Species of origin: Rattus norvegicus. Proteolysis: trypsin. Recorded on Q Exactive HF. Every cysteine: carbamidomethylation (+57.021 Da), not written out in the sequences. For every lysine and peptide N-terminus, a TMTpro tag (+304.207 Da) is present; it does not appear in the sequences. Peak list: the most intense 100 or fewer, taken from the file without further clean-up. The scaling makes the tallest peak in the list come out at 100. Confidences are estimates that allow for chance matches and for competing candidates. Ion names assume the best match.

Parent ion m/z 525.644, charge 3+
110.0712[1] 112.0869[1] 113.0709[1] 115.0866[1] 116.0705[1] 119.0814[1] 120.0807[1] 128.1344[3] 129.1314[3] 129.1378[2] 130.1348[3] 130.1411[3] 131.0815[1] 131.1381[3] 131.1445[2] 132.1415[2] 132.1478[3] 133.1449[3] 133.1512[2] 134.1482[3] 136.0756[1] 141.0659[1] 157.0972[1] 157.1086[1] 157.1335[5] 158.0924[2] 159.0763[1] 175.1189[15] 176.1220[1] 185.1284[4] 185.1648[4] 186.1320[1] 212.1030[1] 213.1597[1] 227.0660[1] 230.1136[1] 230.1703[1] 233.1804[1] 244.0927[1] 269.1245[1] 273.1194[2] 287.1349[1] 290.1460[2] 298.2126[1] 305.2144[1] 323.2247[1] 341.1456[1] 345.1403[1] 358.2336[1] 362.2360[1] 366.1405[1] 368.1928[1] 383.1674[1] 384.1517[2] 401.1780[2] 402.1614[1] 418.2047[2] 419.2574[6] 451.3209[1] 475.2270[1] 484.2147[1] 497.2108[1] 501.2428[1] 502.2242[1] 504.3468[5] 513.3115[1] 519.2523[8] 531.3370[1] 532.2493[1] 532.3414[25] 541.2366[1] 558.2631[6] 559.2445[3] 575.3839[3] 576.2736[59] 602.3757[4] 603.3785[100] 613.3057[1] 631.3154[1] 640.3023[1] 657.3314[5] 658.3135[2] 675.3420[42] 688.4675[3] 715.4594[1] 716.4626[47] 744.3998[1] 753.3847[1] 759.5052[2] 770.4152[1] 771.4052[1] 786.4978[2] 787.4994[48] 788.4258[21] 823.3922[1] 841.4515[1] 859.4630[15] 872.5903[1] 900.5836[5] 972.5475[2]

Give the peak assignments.
112.0869,imm(R-NH3)
128.1344,reporter
129.1314,reporter
129.1378,reporter
130.1348,reporter
130.1411,reporter
131.0815,internal GT-CO
131.1381,reporter
131.1445,reporter
132.1415,reporter
132.1478,reporter
133.1449,reporter
133.1512,reporter
134.1482,reporter
141.0659,internal GT-H2O
157.0972,internal VG
157.1086,y(1)-H2O
157.1335,internal LA-CO
158.0924,y(1)-NH3
159.0763,internal GT
175.1189,y(1)
176.1220,y(1) 13C
185.1284,internal LA
185.1648,internal LV-CO
186.1320,internal LA 13C
212.1030,internal TQ-H2O
213.1597,internal LV
230.1136,internal TQ
244.0927,internal QD
269.1245,internal GTQ-H2O
273.1194,y(2)-NH3
287.1349,internal GTQ
290.1460,y(2)
298.2126,internal LAL
305.2144,cleaved tag
345.1403,internal TQD
362.2360,b(1)
401.1780,y(3)-NH3
402.1614,internal GTQD
418.2047,y(3)
419.2574,b(2)
501.2428,y(4)-H2O
502.2242,y(4)-NH3
504.3468,a(3)
519.2523,y(4)
532.3414,b(3)
558.2631,y(5)-H2O
559.2445,y(5)-NH3
575.3839,a(4)
576.2736,y(5)
603.3785,b(4)
657.3314,y(6)-H2O
658.3135,y(6)-NH3
675.3420,y(6)
688.4675,a(5)
716.4626,b(5)
759.5052,a(6)
770.4152,y(7)-H2O
771.4052,y(7)-NH3
787.4994,b(6)
788.4258,y(7)
841.4515,y(8)-H2O
859.4630,y(8)
872.5903,a(7)
900.5836,b(7)
972.5475,y(9)

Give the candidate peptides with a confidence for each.
GGLALALVGTQDR
Assignment confidence: firm

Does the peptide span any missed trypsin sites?
None.